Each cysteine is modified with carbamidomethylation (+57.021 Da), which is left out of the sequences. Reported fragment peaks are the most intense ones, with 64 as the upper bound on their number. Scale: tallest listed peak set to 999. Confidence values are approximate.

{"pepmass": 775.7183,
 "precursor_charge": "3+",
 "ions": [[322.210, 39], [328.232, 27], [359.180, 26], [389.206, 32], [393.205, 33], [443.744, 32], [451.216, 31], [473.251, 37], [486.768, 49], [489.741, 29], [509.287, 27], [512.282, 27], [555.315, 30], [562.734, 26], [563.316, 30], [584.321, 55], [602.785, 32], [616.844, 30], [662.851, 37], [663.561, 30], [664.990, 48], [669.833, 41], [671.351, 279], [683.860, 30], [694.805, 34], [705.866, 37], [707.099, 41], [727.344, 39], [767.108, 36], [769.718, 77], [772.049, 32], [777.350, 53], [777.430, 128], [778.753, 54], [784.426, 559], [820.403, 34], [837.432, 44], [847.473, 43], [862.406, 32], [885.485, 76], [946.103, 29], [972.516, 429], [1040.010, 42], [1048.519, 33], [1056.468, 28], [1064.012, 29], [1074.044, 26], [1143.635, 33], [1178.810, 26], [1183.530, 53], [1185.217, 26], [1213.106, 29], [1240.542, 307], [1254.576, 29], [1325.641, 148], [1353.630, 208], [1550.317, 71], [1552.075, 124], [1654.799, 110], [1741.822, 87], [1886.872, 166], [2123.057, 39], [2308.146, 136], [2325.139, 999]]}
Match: MVQVHELGCEGISK[hydroxyisobutyryl]SYVFR
Chance of being right: 40%
Annotated peaks:
- 359.180: b(3)
- 389.206: SK[hydroxyisobutyryl]S internal
- 486.768: y(7)(2+)
- 584.321: y(4)
- 671.351: y(5)
- 769.718: p-18(3+)
- 820.403: b(7)-17
- 837.432: b(7)
- 862.406: b(15)-18(2+)
- 885.485: y(6)
- 972.516: y(7)
- 1183.530: b(10)
- 1240.542: b(11)
- 1325.641: a(12)
- 1353.630: b(12)
- 1654.799: b(14)
- 1741.822: b(15)
- 1886.872: b(16)-18
- 2325.139: p

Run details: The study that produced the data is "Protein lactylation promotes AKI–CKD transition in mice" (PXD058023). Biological source: Mus musculus. The study asks whether protein lactylation drives the transition from acute kidney injury to chronic kidney disease in mice. Severe and moderate ischemic AKI models (35 or 25 min bilateral renal ischemia) were compared, and the lactylome of kidney tissue was profiled over time after injury. Sample details: material: kidney. Proteins were subjected to digestion with trypsin. The data come from timsTOF Pro. The peak lists were processed by MaxQuant, which moves fragments of known charge to their 1+ m/z.